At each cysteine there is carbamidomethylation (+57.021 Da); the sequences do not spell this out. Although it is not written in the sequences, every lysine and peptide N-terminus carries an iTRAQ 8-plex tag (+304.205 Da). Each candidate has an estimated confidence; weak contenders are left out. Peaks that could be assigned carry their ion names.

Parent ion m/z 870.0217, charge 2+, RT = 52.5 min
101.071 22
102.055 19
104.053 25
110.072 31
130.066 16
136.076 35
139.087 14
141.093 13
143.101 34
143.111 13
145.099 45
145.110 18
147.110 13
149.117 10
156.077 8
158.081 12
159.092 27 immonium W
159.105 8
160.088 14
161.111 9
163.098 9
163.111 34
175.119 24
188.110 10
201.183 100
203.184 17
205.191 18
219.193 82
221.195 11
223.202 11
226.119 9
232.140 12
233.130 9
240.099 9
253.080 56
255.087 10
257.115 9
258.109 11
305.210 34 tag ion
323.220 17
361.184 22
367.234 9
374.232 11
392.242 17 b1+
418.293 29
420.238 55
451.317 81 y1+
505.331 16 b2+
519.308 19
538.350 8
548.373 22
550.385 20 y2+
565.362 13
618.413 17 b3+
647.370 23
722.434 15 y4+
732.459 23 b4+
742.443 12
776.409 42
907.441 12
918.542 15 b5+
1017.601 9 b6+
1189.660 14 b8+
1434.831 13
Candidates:
#1 SLLNWVGDVK [99%]
Mods: only the fixed ones; Chemical formula: C66[13C]14H131N19[15N]2O21; Matched intensity: 21%; Cleavages seen: 8 of 9; Residues the ladder does not order: G7-D8

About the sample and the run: Species of origin: Penaeus vannamei. Hepatopancreas protein extraction, iTRAQ labelling of pooled subgroups (3 per group), LC-MS/MS on a Q Exactive HF. Sample details: material: hepatopancreas; treatment: white spot syndrome virus infection; time: 12 h post infection. The protease used was trypsin. What were the spectra measured on? Q Exactive HF.